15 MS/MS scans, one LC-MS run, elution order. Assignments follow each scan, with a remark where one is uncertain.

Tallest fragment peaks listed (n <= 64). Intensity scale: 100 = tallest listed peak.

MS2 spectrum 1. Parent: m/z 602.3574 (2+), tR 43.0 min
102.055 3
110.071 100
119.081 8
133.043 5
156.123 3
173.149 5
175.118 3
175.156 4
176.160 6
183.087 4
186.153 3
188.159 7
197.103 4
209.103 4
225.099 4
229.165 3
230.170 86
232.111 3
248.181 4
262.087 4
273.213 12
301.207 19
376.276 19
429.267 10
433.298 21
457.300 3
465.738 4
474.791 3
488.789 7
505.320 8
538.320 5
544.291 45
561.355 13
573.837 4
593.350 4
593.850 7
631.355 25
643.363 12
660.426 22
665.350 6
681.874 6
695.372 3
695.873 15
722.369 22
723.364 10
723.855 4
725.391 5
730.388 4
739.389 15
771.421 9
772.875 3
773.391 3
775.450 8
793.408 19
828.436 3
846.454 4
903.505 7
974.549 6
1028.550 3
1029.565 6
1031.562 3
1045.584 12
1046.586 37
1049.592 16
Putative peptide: (tmt)-AQDVQGK(tmt) (confidence 0.99)
Formula: C46[13C]8H92N12[15N]2O16 | Monoisotopic mass: 1202.7025 Da
Peaks accounted for: 230.17: intact tag, 273.21: a1, 301.21: b1, 376.28: y1, 429.27: b2, 433.30: y2, 544.29: b3, 561.36: y3, 593.35: precursor-H2O++, 593.85: precursor-NH3++, 643.36: b4, 660.43: y4, 771.42: b5, 775.45: y5, 828.44: b6, 903.51: y6

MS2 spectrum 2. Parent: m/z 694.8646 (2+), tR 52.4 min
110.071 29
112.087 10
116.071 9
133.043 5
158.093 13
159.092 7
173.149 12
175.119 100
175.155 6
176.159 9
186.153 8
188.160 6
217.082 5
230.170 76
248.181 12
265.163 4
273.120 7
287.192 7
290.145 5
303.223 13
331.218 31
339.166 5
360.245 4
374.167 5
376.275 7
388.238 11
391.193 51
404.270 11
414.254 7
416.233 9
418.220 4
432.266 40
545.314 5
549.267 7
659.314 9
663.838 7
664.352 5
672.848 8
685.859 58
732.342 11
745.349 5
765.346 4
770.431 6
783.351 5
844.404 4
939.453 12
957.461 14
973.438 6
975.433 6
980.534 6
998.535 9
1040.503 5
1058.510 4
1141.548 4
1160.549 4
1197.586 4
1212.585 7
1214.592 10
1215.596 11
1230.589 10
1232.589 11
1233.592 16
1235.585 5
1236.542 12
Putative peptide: (tmt)-TTP(ox)PQLDTDR (confidence 0.70)
Peaks accounted for: 112.09: Imm-R-NH3, 158.09: y1-NH3, 175.12: y1, 217.08: internal DT, 230.17: intact tag, 273.12: y2-NH3, 290.15: y2, 303.22: a1, 331.22: b1, 339.17: internal P(ox)PQ, 374.17: y3-NH3, 391.19: y3, 404.27: a2, 414.25: b2-H2O, 432.27: b2, 545.31: b3, 685.86: precursor-H2O++, 770.43: b5, 939.45: y8-H2O, 957.46: y8, 998.54: b7, 1040.50: y9-H2O, 1058.51: y9, 1197.59: b9-NH3

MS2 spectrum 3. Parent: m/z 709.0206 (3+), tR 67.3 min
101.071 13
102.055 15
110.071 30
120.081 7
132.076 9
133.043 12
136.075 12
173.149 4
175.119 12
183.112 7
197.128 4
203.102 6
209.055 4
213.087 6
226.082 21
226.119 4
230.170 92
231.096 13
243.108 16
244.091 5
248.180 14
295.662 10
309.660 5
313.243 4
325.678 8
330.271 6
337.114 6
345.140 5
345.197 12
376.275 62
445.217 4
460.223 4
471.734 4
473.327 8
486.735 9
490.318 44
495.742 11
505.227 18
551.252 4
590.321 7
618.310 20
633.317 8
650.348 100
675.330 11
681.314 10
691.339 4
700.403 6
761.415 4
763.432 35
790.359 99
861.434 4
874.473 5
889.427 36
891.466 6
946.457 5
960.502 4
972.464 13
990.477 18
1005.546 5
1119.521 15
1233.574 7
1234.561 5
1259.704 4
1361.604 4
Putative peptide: (tmt)-DC(cam)IGDVTENQIC(cam)NK(tmt) via the M+1 peak (confidence 0.99)
Formula: C81[13C]8H148N22[15N]2O31S2 | Monoisotopic mass: 2123.0393 Da
Peaks accounted for: 101.07: Imm-Q, 102.06: Imm-E, 133.04: Imm-C(cam), 203.10: internal TE-CO, 213.09: internal TE-H2O, 226.08: internal EN-H2O, 230.17: intact tag, 231.10: internal TE, 243.11: internal NQ, 244.09: internal EN, 325.68: y3++, 345.14: internal TEN, 345.20: b1, 376.28: y1, 490.32: y2, 505.23: b2, 590.32: a3, 618.31: b3, 633.32: y3-NH3, 650.35: y3, 675.33: b4, 763.43: y4, 790.36: b5, 861.43: a6, 889.43: b6, 972.46: b7-H2O, 990.48: b7, 1119.52: b8

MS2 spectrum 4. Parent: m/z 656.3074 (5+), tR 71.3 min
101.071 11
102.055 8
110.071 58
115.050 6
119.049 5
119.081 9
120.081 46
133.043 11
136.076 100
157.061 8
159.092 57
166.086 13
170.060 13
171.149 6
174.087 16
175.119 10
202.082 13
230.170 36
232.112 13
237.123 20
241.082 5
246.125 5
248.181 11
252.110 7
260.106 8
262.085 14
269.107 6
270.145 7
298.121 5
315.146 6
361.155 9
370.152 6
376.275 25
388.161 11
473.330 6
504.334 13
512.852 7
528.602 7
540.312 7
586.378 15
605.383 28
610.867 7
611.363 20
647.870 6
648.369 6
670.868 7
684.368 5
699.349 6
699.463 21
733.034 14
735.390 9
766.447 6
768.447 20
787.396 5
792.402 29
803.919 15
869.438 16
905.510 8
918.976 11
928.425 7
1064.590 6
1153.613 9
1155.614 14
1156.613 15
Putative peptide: NSWQEGDTYTC(cam)VVMHEALHNHYTQK(tmt) (confidence 0.99)
Formula: C139[13C]4H210N39[15N]O45S2 | Monoisotopic mass: 3276.4920 Da
Peaks accounted for: 101.07: Imm-Q, 102.06: Imm-E, 110.07: Imm-H, 133.04: Imm-C(cam), 136.08: Imm-Y, 159.09: Imm-W, 174.09: a2, 202.08: b2, 230.17: intact tag, 232.11: internal C(cam)V-CO, 252.11: internal HN, 260.11: internal C(cam)V, 262.09: internal TC(cam), 269.11: internal MH, 315.15: internal WQ, 361.16: internal TC(cam)V, 370.15: b3-H2O, 376.28: y1, 388.16: b3, 504.33: y2, 605.38: y3, 670.87: y9++, 699.35: y15+++, 733.03: y16+++, 735.39: y10++, 768.45: y4, 787.40: y17+++, 803.92: y11++, 869.44: y12++, 905.51: y5, 918.98: y13++, 1156.61: y7

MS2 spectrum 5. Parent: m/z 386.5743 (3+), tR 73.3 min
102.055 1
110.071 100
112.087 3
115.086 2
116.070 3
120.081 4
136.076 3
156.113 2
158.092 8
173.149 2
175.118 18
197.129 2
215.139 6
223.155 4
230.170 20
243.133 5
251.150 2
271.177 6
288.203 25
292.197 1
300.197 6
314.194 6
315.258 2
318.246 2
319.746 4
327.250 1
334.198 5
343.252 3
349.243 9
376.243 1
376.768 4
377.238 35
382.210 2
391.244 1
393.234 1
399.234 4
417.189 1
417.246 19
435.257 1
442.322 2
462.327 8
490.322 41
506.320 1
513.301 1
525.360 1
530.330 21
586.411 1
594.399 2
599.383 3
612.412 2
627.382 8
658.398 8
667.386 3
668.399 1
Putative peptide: (tmt)-FLHIELR via the M+1 peak (confidence 0.99)
Formula: C52[13C]4H90N13[15N]O12 | Monoisotopic mass: 1155.6967 Da
Peaks accounted for: 102.06: Imm-E, 110.07: Imm-H, 112.09: Imm-R-NH3, 120.08: Imm-F, 158.09: y1-NH3, 175.12: y1, 215.14: internal IE-CO, 223.16: internal LH-CO, 230.17: intact tag, 243.13: internal IE, 251.15: internal LH, 271.18: y2-NH3, 288.20: y2, 314.19: b3++, 334.20: y5++, 349.24: a1, 377.24: b1, 399.23: y3-H2O, 417.25: y3, 435.26: b5++, 462.33: a2, 490.32: b2, 513.30: y4-NH3, 530.33: y4, 599.38: a3, 627.38: b3, 667.39: y5

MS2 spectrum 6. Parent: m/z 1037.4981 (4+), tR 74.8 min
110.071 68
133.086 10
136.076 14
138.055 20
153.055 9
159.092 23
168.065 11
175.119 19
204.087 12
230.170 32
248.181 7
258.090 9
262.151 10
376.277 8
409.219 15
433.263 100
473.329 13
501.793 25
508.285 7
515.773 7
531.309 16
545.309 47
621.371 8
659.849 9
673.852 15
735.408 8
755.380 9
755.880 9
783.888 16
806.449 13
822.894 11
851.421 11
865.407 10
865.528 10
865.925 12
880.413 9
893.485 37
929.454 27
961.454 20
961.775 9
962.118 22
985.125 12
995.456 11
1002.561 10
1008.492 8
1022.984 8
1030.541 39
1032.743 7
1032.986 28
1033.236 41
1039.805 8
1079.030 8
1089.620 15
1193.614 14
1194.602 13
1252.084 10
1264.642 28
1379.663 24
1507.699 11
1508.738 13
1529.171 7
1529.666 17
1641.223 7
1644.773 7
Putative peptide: (tmt)-YK(tmt)DHSPC(cam)YGYQWLSEEHQDAYHSANLVFSR via the M+1 peak (confidence 0.98)
Formula: C181[13C]8H267N47[15N]2O55S | Monoisotopic mass: 4144.9532 Da
Peaks accounted for: 110.07: Imm-H, 136.08: Imm-Y, 159.09: Imm-W, 175.12: y1, 230.17: intact tag, 258.09: internal PC(cam), 262.15: y2, 409.22: y3, 433.26: b3++, 501.79: b4++, 508.29: y4, 515.77: y9++, 545.31: b5++, 621.37: y5, 673.85: b7++, 735.41: y6, 755.38: b8++, 755.88: b8++ iso1, 783.89: b9++, 806.45: y7, 822.89: y14++, 865.41: b10++, 865.53: b3, 880.41: b17+++, 893.49: y8, 929.45: b11++, 961.45: b19+++, 985.13: b20+++, 995.46: y17++, 1002.56: b4, 1030.54: y9, 1032.74: precursor-H2O++++, 1032.99: precursor-NH3++++, 1033.24: precursor-NH3++++ iso1, 1079.03: b13++, 1089.62: b5, 1193.61: y10, 1264.64: y11, 1379.66: y12, 1507.70: y13, 1529.17: y25++, 1529.67: y25++ iso1, 1641.22: y27++, 1644.77: y14

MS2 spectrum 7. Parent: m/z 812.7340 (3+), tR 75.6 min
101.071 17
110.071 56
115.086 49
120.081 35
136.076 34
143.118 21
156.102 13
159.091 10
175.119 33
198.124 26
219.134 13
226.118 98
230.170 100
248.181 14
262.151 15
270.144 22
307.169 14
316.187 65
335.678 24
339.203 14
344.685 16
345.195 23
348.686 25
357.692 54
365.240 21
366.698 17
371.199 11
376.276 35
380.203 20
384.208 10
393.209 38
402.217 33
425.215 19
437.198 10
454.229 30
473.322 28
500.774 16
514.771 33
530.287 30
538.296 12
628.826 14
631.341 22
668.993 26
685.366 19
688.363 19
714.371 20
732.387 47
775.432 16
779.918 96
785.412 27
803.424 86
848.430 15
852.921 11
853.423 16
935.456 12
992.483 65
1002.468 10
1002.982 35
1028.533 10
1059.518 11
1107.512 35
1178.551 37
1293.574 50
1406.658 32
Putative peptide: (tmt)-YHTTAPQLDADGSYFLYSR via the M+2 peak (confidence 0.99)
Formula: C108[13C]4H161N26[15N]O34 | Monoisotopic mass: 2433.1804 Da
Peaks accounted for: 101.07: Imm-Q, 110.07: Imm-H, 120.08: Imm-F, 136.08: Imm-Y, 175.12: y1, 198.12: internal PQ-CO, 226.12: internal PQ, 230.17: intact tag, 262.15: y2, 270.14: internal TAP, 307.17: b3-H2O++, 339.20: internal PQL, 357.69: b4-H2O++, 365.24: a1, 366.70: b4++, 393.21: b5-H2O++, 402.22: b5++, 425.22: y3, 454.23: internal PQLD, 514.77: b7++, 530.29: b2, 538.30: y4, 628.83: b9++, 631.34: b3, 685.37: y5, 714.37: b4-H2O, 732.39: b4, 775.43: a5, 785.41: b5-H2O, 803.42: b5, 848.43: y6, 935.46: y7, 992.48: y8, 1028.53: b7, 1107.51: y9, 1178.55: y10, 1293.57: y11, 1406.66: y12

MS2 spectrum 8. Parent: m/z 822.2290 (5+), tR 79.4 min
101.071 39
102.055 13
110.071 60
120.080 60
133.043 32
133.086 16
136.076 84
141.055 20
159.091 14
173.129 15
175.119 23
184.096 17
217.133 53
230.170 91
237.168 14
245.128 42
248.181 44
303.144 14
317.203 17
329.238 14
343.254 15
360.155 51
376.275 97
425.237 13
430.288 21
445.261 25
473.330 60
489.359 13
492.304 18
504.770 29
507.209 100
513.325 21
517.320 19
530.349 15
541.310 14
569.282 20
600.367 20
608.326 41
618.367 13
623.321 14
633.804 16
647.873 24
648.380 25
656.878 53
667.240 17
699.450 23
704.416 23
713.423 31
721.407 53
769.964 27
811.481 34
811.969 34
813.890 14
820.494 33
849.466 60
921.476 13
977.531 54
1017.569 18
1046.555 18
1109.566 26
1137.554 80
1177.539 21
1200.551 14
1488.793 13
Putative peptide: (tmt)-K(tmt)STYSLSSILTLPSSEYQSHDAYTC(cam)EVSHK(tmt) via the M+1 peak (confidence 0.90)
Formula: C172[13C]12H288N41[15N]3O59S | Monoisotopic mass: 4105.0923 Da
Peaks accounted for: 101.07: Imm-Q, 102.06: Imm-E, 110.07: Imm-H, 133.04: Imm-C(cam), 136.08: Imm-Y, 230.17: intact tag, 376.28: y1, 600.37: y3, 647.87: b8-H2O++, 648.38: b8-H2O++ iso1, 656.88: b8++, 704.42: b9-H2O++, 713.42: b9++, 769.96: b10++, 811.48: b11-H2O++, 811.97: b11-NH3++, 820.49: b11++, 1177.54: y18++

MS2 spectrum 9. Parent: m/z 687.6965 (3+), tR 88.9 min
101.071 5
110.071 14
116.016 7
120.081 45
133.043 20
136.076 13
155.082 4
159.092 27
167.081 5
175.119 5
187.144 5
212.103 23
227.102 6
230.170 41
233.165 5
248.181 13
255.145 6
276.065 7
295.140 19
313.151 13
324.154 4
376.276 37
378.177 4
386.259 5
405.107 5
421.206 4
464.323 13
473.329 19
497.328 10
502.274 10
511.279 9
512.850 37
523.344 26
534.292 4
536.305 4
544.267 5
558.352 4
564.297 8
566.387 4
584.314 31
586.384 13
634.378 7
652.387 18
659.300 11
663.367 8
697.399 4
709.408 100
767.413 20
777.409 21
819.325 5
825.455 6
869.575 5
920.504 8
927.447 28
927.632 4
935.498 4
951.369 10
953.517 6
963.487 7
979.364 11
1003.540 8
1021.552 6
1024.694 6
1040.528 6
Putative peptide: (tmt)-GNWVSWFQQIPGSAPR via the M+2 peak (confidence 0.60)
Peaks accounted for: 101.07: Imm-Q, 120.08: Imm-F, 159.09: Imm-W, 175.12: y1, 230.17: intact tag, 255.15: y2-NH3, 584.31: y6, 697.40: y7, 825.46: y8, 935.50: y9-H2O, 953.52: y9

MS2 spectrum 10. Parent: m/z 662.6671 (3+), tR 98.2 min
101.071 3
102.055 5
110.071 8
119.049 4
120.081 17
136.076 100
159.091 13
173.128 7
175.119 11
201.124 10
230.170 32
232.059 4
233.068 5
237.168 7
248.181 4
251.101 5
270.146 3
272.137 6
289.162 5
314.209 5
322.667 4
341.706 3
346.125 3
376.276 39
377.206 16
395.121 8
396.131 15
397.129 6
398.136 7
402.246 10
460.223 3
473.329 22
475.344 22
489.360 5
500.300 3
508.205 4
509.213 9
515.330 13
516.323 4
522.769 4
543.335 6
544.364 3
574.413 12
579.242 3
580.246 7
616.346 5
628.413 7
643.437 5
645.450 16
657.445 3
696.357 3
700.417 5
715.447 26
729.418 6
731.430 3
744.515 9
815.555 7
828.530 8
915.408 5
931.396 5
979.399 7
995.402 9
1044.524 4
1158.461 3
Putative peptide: (tmt)-M(ox)P(ox)C(cam)TEDYLSLILNR (confidence 0.70)
Peaks accounted for: 102.06: Imm-E, 136.08: Imm-Y, 175.12: y1, 230.17: intact tag, 272.14: y2-NH3, 289.16: y2, 314.21: internal LSL, 346.13: internal TED, 377.21: b1, 402.25: y3, 515.33: y4, 628.41: y5, 715.45: y6, 828.53: y7, 995.40: b6, 1158.46: b7

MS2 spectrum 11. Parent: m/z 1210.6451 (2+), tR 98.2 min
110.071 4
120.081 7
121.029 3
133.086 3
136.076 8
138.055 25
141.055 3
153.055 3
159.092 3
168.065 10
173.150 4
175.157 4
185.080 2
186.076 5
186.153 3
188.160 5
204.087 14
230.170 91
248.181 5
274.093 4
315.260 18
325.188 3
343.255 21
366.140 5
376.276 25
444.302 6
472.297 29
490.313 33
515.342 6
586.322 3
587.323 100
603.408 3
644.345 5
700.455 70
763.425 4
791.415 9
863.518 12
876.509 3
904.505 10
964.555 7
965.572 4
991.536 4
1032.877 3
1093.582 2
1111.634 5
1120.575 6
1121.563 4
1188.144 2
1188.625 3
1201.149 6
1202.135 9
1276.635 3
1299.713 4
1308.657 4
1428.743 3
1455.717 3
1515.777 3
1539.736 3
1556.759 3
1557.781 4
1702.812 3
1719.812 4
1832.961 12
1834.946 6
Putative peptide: (tmt)-IEN(deam)GFLSESTFTYPLNK(tmt) via the M+1 peak (confidence 0.90)
Formula: C106[13C]8H173N21[15N]2O34 | Monoisotopic mass: 2418.2724 Da
Peaks accounted for: 120.08: Imm-F, 136.08: Imm-Y, 230.17: intact tag, 315.26: a1, 325.19: internal PLN, 343.26: b1, 376.28: y1, 444.30: a2, 472.30: b2, 490.31: y2, 587.32: b3, 603.41: y3, 644.35: b4, 700.46: y4, 791.42: b5, 863.52: y5, 904.51: b6, 964.56: y6, 991.54: b7, 1111.63: y7, 1120.58: b8, 1201.15: precursor-H2O++, 1299.71: y9, 1308.66: b10, 1428.74: y10, 1455.72: b11, 1515.78: y11, 1539.74: b12-NH3, 1556.76: b12, 1702.81: b13-NH3, 1719.81: b13, 1832.96: y14

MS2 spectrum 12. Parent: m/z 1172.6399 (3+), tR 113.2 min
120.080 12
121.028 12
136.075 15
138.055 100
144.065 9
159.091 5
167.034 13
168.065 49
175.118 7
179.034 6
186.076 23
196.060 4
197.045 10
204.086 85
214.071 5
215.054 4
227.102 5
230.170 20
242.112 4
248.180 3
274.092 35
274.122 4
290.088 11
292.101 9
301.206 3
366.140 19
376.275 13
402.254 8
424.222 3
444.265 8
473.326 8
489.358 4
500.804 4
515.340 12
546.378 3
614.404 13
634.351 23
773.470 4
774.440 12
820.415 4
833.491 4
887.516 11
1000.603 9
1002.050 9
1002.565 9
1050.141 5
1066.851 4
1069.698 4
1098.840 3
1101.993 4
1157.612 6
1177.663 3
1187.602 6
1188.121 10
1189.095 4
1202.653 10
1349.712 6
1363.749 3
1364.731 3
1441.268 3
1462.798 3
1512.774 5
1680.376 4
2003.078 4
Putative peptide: (tmt)-ATLVC(cam)LISDFYPGSVTVVWK(tmt)ADGSTITR via the M+1 peak (confidence 0.99)
Formula: C154[13C]8H258N36[15N]2O46S | Monoisotopic mass: 3513.8947 Da
Peaks accounted for: 120.08: Imm-F, 136.08: Imm-Y, 159.09: Imm-W, 175.12: y1, 230.17: intact tag, 242.11: internal PGS, 301.21: b1, 402.25: b2, 515.34: b3, 614.40: b4, 634.35: y6, 774.44: b5, 820.42: y8, 887.52: b6, 1000.60: b7, 1002.05: y17++, 1177.66: y9, 1202.65: b9, 1349.71: b10, 1363.75: y10, 1441.27: b22++, 1462.80: y11, 1512.77: b11, 2003.08: y17

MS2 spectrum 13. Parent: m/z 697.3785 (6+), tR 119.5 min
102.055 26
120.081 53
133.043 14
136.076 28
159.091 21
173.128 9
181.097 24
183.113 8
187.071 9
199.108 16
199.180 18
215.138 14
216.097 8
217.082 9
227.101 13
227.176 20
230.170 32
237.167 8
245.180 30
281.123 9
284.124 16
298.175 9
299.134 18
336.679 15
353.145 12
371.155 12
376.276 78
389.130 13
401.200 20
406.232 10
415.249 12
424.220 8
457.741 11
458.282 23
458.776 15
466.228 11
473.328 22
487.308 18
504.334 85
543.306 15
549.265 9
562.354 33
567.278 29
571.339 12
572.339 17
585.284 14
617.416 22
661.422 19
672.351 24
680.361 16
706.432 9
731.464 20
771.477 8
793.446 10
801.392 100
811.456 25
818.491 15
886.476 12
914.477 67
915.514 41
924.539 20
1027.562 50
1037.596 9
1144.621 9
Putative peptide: (tmt)-ANQEELLPEGSITLIILLTDGDPTVGETN(deam)PSNIQK(tmt) (confidence 0.50); alternatively (tmt)-ANQEELLPEGSITLIILLTDGDPTVGETNPSNIQK(tmt) via the M+1 peak (confidence 0.40)
Deamidation and a 13C precursor both add about 1 Da.
Peaks accounted for (top candidate): 102.06: Imm-E, 230.17: intact tag, 281.12: internal PSN-H2O, 284.12: internal PEG, 298.18: internal PTV, 299.13: internal PSN, 371.16: internal PEGS, 376.28: y1, 389.13: internal TDGD, 415.25: b2, 458.28: y6++, 487.31: y2-NH3, 504.33: y2, 543.31: b3, 585.28: internal PEGSIT, 617.42: y3, 672.35: b4, 731.46: y4, 801.39: b5, 818.49: y5, 914.48: b6, 1027.56: b7

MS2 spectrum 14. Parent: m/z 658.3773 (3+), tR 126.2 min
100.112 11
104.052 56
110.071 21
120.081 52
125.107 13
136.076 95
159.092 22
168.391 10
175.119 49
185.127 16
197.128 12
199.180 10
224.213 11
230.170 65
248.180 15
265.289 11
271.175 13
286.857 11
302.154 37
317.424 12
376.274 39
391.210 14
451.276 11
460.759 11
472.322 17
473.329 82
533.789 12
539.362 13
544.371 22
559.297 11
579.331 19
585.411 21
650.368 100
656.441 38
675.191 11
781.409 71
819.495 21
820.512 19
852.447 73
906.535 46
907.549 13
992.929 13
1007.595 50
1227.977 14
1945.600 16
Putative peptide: (tmt)-TTFAMAITSYALALIR via the M+1 peak (confidence 0.99)
Formula: C88[13C]4H151N20[15N]O24S | Monoisotopic mass: 1971.1066 Da
Peaks accounted for: 104.05: Imm-M, 120.08: Imm-F, 136.08: Imm-Y, 175.12: y1, 185.13: internal AI, 230.17: intact tag, 271.18: y2-NH3, 472.32: y4, 579.33: b3, 585.41: y5, 650.37: b4, 656.44: y6, 781.41: b5, 819.50: y7, 852.45: b6, 906.54: y8, 1007.60: y9

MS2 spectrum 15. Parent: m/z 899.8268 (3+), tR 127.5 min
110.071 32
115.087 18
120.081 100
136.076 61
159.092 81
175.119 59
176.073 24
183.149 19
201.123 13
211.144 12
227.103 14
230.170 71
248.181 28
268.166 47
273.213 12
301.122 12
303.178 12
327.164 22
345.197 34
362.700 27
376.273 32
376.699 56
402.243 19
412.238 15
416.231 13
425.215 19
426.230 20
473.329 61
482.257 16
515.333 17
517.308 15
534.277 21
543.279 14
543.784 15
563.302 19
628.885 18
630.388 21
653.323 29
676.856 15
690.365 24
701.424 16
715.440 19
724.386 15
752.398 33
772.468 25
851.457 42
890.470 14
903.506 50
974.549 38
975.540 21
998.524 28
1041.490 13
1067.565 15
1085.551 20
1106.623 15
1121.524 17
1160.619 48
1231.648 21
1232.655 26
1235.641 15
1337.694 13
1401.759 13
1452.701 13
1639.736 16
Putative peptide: (tmt)-HDGNVVFSPLGLAWAMAALTLGAR via the M+1 peak (confidence 0.98)
Formula: C120[13C]4H195N32[15N]O32S | Monoisotopic mass: 2695.4471 Da
Peaks accounted for: 110.07: Imm-H, 120.08: Imm-F, 159.09: Imm-W, 175.12: y1, 183.15: internal PL-CO, 211.14: internal PL, 230.17: intact tag, 268.17: internal PLG, 303.18: y3, 327.16: b4++, 376.70: b5++, 426.23: b6++, 482.26: b2, 517.31: y5, 534.28: b8-H2O++, 543.28: b8++, 543.78: b8++ iso1, 630.39: y6, 653.32: b4, 676.86: b11++, 701.42: y7, 724.39: b12-H2O++, 752.40: b5, 772.47: y8, 851.46: b6, 903.51: y9, 974.55: y10, 998.52: b7, 1067.57: b8-H2O, 1085.55: b8, 1160.62: y11, 1231.65: y12, 1232.66: y12 iso1, 1401.76: y14

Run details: Origin (species): Bos taurus. Sample details: material: serum; time: 12-24 h after calving; mixed groups: retained placenta and physiologic puerperium samples plus pooled internal standard. Peptides were produced with trypsin as the protease. The mass spectrometer was Q Exactive.